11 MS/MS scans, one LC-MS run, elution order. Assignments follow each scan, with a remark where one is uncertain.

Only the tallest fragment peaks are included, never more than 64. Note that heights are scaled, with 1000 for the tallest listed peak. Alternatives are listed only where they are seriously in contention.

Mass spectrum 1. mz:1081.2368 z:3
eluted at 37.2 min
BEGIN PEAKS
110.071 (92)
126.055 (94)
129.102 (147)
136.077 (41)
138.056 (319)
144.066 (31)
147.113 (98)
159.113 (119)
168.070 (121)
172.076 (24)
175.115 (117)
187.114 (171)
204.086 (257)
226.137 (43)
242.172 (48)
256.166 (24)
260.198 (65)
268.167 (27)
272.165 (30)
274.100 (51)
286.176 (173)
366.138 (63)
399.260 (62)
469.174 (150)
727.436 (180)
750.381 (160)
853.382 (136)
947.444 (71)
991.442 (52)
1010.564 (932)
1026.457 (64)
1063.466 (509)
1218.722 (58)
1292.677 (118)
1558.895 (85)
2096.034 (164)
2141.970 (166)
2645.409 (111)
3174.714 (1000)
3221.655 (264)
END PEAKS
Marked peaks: 110.071 is imm(H); 129.102 is y1-H2O; 136.077 is imm(Y); 147.113 is y1; 159.113 is a2; 260.198 is y2; 268.167 is b3-H2O; 286.176 is b3; 399.260 is b4; 727.436 is y7; 1218.722 is y11; 1292.677 is b12; 1558.895 is y14; 2645.409 is y25-CH4SO
Sequence: SVVLMSHLGRPDGSPM(+15.99)PDKYSLKPVAAELK with an M+3 precursor (80%); SVVLMSHLGRPDGSP(+15.99)MPDKYSLKPVAAELK with an M+3 precursor (5%)

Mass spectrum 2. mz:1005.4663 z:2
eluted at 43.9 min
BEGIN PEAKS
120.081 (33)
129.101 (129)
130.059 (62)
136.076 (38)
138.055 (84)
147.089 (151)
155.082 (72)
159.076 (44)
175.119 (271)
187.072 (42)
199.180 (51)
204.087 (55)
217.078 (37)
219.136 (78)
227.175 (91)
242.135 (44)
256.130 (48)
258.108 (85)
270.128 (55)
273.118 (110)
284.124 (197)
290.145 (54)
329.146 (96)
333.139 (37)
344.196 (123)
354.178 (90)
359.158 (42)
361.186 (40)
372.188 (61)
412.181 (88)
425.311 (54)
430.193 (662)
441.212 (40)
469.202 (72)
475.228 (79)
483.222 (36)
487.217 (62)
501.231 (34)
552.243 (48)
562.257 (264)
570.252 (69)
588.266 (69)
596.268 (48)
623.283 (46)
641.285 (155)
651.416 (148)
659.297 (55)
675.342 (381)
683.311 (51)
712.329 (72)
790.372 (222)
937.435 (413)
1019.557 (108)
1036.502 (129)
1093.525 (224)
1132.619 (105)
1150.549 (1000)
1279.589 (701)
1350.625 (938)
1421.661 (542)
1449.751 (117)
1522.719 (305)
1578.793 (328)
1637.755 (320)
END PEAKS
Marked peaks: 120.081 is imm(F); 159.076 is b2; 175.119 is y1; 187.072 is internal EG; 258.108 is internal AEG; 273.118 is b4; 290.145 is y2; 329.146 is internal GGVD; 354.178 is b5-H2O; 359.158 is internal DTAA; 361.186 is y3; 372.188 is b5; 430.193 is internal DISN; 469.202 is b6-H2O; 475.228 is y4; 487.217 is b6; 562.257 is y5; 570.252 is b7-H2O; 588.266 is b7; 641.285 is b8-H2O; 659.297 is b8; 675.342 is y6; 712.329 is b9-H2O; 790.372 is y7; 937.435 is y8; 1036.502 is y9; 1093.525 is y10; 1150.549 is y11; 1279.589 is y12; 1350.625 is y13; 1421.661 is y14; 1522.719 is y15; 1637.755 is y16
Sequence: GTGGVDTAAEGGVFDISNADR with an M+1 precursor (99%)
Share of listed intensity explained: 75% | Cleavages seen: 18 of 20

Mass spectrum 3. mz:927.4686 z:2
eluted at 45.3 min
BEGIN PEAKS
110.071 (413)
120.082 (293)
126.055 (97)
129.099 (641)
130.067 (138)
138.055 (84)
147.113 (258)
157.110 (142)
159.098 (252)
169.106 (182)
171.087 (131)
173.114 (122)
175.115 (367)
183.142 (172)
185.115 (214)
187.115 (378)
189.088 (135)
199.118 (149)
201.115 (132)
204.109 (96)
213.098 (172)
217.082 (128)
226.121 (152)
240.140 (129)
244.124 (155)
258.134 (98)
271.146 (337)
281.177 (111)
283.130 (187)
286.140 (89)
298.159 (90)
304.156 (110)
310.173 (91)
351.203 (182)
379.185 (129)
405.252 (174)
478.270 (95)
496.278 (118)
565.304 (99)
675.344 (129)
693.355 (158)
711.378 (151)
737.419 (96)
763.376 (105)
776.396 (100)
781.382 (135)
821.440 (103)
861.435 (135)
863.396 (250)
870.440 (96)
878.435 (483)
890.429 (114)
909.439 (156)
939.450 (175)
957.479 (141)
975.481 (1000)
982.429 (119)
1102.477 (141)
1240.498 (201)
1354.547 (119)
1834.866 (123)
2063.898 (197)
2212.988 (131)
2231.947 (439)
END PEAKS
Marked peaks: 283.130 is y2; 405.252 is internal PPPI; 478.270 is b5-H2O; 496.278 is b5; 565.304 is b6-H2O; 693.355 is b7-H2O; 711.378 is b7; 763.376 is y8-H2O; 781.382 is y8; 861.435 is b9-H2O; 878.435 is y9; 957.479 is y10-H2O; 975.481 is y10
Sequence: EGPIVSQPAPPPISGGSTY (90%)
Precursor mass error: +1.1 ppm | Share of listed intensity explained: 25% | Cleavages seen: 6 of 18

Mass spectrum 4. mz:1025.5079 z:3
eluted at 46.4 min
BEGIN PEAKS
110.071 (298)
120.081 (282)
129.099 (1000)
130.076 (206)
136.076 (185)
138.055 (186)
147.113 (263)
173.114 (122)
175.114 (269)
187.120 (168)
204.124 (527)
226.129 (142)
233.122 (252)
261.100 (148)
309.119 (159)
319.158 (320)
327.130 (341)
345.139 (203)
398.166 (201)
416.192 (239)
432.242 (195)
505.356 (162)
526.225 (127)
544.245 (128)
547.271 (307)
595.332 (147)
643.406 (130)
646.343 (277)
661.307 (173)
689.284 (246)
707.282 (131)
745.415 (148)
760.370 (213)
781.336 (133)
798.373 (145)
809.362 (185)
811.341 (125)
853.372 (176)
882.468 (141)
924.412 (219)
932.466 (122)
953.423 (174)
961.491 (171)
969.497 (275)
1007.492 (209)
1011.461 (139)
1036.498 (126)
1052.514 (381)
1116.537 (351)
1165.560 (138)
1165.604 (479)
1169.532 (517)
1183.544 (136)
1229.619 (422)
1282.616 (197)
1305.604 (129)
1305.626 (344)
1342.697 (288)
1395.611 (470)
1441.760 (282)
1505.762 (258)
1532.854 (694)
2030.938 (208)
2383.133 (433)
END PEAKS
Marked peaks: 110.071 is imm(H); 136.076 is imm(Y); 147.113 is y1; 661.307 is b6; 707.282 is y6-NH3; 760.370 is b7; 781.336 is y7; 953.423 is y9; 1165.560 is b10; 1183.544 is y11; 1305.626 is b12-H2O; 1395.611 is y13
Sequence: ALSDHHVYLEGTLLKPN(+0.98)MVTAGQAC(+45.99)TQK with an M+2 precursor (80%)

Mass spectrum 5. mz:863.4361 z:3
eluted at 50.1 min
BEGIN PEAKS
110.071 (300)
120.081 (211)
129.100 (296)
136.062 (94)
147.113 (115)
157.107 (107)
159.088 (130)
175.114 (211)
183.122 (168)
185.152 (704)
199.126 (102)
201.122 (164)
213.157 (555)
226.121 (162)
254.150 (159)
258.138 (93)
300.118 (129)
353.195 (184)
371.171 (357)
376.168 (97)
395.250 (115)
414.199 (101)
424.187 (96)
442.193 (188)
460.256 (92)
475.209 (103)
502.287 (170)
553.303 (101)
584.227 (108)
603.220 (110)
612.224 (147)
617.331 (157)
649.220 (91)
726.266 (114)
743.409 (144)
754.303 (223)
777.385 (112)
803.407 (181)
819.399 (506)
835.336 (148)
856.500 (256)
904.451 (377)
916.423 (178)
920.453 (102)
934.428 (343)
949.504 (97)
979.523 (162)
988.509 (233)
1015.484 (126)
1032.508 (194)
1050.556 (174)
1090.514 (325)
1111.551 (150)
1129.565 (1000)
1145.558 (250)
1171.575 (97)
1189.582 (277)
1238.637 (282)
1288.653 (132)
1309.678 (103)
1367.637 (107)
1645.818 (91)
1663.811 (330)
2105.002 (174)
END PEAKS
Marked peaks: 110.071 is imm(H); 120.081 is imm(F); 147.113 is y1; 213.157 is b2; 376.168 is internal PMF; 442.193 is internal PSADA; 553.303 is y4; 819.399 is y6; 916.423 is y7-H2O; 934.428 is y7; 1015.484 is y8-H2O; 1090.514 is y9; 1171.575 is y10-H2O; 1189.582 is y10; 1288.653 is y11; 1645.818 is y14-H2O; 1663.811 is y14; 2105.002 is y19
Sequence: VIISAPSADAPMFVVGVN(+0.98)HEKYDK (90%)
Precursor mass error: -4.9 ppm | Share of listed intensity explained: 32% | Cleavages seen: 10 of 23

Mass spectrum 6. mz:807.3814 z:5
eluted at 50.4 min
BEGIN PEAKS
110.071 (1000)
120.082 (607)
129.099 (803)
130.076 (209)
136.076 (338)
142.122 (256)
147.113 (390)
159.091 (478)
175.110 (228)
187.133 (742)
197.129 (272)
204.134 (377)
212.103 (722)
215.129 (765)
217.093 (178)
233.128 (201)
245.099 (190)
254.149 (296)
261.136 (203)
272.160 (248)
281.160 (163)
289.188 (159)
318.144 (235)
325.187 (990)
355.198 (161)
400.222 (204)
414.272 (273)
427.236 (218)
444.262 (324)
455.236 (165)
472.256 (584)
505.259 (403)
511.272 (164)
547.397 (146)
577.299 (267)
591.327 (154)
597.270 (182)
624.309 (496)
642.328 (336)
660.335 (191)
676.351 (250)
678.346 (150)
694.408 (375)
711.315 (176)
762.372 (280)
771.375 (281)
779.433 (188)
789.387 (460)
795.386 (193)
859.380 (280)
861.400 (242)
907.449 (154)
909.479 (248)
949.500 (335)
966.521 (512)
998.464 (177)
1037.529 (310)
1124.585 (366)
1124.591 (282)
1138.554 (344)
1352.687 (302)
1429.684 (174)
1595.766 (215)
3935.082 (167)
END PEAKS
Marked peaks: 110.071 is imm(H); 120.082 is imm(F); 147.113 is y1; 197.129 is b2-H2O; 204.134 is y2; 254.149 is b3-H2O; 272.160 is b3; 325.187 is internal NPL; 400.222 is b4; 414.272 is y4; 472.256 is internal FNPL; 909.479 is y8; 949.500 is y9-NH3; 966.521 is y9; 998.464 is y28(3+); 1124.585 is y11; 1429.684 is y14
Sequence: LTGQITGLTPGEHGFHVHAFGDNTN(+0.98)GC(+45.99)VSAGPHFNPLGK with an M+1 precursor (40%); LTGQITGLTPGEHGFHVHAFGDN(+0.98)TN(+0.98)GC(+45.99)VSAGPHFNPLGK (30%); LTGQITGLTPGEHGFHVHAFGDN(+0.98)TNGC(+45.99)VSAGPHFNPLGK with an M+1 precursor (5%)

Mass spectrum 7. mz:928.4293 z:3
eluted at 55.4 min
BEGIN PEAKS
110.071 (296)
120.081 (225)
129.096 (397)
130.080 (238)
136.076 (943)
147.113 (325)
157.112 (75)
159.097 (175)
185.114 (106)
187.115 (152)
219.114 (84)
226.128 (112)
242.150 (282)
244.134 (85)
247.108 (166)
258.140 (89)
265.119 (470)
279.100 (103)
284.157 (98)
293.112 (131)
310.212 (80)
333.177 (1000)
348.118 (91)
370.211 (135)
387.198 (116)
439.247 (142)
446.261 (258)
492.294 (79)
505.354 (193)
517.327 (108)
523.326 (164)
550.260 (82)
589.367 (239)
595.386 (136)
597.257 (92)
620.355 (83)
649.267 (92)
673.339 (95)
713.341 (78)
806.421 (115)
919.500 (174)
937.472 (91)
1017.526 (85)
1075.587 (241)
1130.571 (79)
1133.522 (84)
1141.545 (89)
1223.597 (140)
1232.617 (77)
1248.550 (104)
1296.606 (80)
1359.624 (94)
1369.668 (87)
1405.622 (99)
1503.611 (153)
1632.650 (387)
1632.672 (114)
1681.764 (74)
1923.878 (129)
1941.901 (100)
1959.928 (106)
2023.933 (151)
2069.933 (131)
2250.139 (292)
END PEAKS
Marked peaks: none
Sequence: unknown

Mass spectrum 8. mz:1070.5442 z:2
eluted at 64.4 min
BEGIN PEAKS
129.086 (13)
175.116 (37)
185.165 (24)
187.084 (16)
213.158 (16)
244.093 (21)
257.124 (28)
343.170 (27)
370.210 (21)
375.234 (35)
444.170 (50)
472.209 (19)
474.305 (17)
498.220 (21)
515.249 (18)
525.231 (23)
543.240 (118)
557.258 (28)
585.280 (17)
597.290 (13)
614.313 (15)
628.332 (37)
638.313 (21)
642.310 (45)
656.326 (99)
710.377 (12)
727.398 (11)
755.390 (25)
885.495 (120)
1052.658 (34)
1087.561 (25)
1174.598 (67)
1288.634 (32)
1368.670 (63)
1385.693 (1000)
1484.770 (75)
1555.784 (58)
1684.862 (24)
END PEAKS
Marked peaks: 175.116 is y1; 185.165 is a2; 213.158 is b2; 244.093 is internal GGE; 375.234 is y3; 474.305 is y4; 585.280 is b6; 628.332 is a7; 638.313 is b7-H2O; 656.326 is b7; 727.398 is a8; 755.390 is b8; 885.495 is y7; 1087.561 is y8; 1174.598 is y9; 1288.634 is y10; 1368.670 is y11-NH3; 1385.693 is y11; 1484.770 is y12; 1555.784 is y13; 1684.862 is y14
Sequence: IVGGEEAVPNSW(+15.99)PWQVSLR (75%)

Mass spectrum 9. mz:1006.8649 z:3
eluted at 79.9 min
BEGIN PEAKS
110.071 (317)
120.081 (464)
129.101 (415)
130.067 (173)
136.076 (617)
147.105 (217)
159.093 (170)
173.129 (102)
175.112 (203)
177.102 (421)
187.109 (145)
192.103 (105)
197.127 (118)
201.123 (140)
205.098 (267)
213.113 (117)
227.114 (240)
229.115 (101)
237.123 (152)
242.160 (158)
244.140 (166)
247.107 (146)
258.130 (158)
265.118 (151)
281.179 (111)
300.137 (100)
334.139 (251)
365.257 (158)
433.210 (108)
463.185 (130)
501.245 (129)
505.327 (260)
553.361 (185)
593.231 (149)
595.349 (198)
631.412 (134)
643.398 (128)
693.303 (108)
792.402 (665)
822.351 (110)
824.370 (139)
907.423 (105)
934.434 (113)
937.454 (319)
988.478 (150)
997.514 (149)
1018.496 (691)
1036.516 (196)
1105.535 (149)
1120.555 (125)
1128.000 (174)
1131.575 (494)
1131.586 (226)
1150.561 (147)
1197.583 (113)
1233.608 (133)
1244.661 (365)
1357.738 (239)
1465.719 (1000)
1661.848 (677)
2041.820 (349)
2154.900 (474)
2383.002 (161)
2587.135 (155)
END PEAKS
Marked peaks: 110.071 is imm(H); 120.081 is imm(F); 129.101 is y1-H2O; 501.245 is b10-NH3(2+); 693.303 is y8-NH3; 792.402 is b8; 824.370 is y9; 937.454 is y10; 1018.496 is b10; 1036.516 is y11; 1131.575 is b11; 1150.561 is y12; 1244.661 is b12; 1357.738 is b13; 1465.719 is y15; 1661.848 is y17
Sequence: HIADLAGNPELILPVPAFNVINGGSHAGN(-17.03)K (20%); HIADLAGNPELILPVPAFNVIN(-17.03)GGSHAGNK (15%)

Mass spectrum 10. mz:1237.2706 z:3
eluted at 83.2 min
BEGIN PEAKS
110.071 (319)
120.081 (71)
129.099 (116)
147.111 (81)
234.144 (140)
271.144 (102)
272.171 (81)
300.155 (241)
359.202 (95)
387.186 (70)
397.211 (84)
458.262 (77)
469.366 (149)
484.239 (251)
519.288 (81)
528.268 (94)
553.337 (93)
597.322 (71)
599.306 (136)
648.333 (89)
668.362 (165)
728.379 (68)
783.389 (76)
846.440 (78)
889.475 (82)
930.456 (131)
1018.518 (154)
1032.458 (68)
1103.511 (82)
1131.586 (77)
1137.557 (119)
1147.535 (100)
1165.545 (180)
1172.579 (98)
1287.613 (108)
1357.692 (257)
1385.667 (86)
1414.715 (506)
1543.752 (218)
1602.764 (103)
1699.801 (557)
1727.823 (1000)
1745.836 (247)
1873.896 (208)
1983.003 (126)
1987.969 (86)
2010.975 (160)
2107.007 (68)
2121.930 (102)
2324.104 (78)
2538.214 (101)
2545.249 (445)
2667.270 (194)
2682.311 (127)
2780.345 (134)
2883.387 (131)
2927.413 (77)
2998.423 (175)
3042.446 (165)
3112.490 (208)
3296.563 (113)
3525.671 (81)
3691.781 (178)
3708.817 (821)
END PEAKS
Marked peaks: 110.071 is imm(H); 120.081 is imm(F); 147.111 is y1; 234.144 is y2; 300.155 is b3; 387.186 is internal DAIS; 397.211 is y3; 484.239 is y4; 528.268 is b5; 597.322 is y5; 599.306 is b6; 668.362 is y6; 783.389 is y7; 930.456 is y8; 1137.557 is a11; 1147.535 is b11-H2O; 1165.545 is b11; 1172.579 is y10; 1287.613 is y11; 1357.692 is b13-H2O; 1602.764 is y14; 1699.801 is y15; 1983.003 is a19; 2010.975 is b19; 2107.007 is y19; 2324.104 is b22; 2538.214 is b24; 2545.249 is y23; 2667.270 is b25; 2682.311 is y24; 2780.345 is b26; 2883.387 is y26; 2927.413 is b27; 2998.423 is y27; 3042.446 is b28; 3296.563 is b31-NH3; 3525.671 is y32
Sequence: ALDLDALDNSHPIEVNVGHPSEVDEIFDAISYSK (99%)
Precursor mass error: +2.8 ppm | Share of listed intensity explained: 52% | Cleavages seen: 23 of 33

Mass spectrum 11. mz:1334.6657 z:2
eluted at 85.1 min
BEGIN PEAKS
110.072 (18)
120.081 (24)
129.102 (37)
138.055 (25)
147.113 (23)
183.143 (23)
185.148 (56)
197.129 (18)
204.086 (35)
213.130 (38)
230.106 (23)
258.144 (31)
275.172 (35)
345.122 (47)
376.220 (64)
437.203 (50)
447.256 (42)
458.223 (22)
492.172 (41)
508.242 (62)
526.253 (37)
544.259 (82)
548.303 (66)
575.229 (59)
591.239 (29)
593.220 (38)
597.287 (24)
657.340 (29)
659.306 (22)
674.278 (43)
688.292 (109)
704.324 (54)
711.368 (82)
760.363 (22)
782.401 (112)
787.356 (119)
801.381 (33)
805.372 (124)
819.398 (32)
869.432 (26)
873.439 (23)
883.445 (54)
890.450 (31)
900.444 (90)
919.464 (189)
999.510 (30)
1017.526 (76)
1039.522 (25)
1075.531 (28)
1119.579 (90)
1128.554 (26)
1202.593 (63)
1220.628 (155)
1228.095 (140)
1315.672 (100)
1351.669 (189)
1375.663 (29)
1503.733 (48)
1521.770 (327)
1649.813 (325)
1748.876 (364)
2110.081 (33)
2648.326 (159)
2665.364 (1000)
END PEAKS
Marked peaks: 110.072 is imm(H); 120.081 is imm(F); 129.102 is y1-H2O; 147.113 is y1; 258.144 is y2-NH3; 275.172 is y2; 376.220 is y3; 437.203 is internal YTAT; 447.256 is y4; 492.172 is internal N(+0.98)DNF; 548.303 is y5; 704.324 is b6; 711.368 is y6; 782.401 is y7; 787.356 is b7-H2O; 805.372 is b7; 900.444 is b8-H2O; 919.464 is y8; 999.510 is b9-H2O; 1017.526 is b9; 1119.579 is y10; 1128.554 is b10-H2O; 1220.628 is y11; 1228.095 is y22(2+); 1351.669 is y12; 1521.770 is y14; 1649.813 is b15; 1748.876 is b16
Sequence: VIN(+0.98)DNFTIVEGLMTTVHAYTATQK with an M+1 precursor (55%); VINDN(+0.98)FTIVEGLMTTVHAYTATQK with an M+1 precursor (35%)

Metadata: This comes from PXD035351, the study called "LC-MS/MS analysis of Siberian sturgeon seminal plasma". The origin of the sample is Acipenser baerii. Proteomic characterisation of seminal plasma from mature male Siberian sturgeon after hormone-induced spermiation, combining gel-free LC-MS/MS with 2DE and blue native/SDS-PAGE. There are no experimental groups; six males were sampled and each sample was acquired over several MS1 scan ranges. Sample conditions: material: seminal plasma; treatment: LH-RH injection. Digestion of the proteins employed trypsin. For these measurements the instrument was Orbitrap Exploris 480.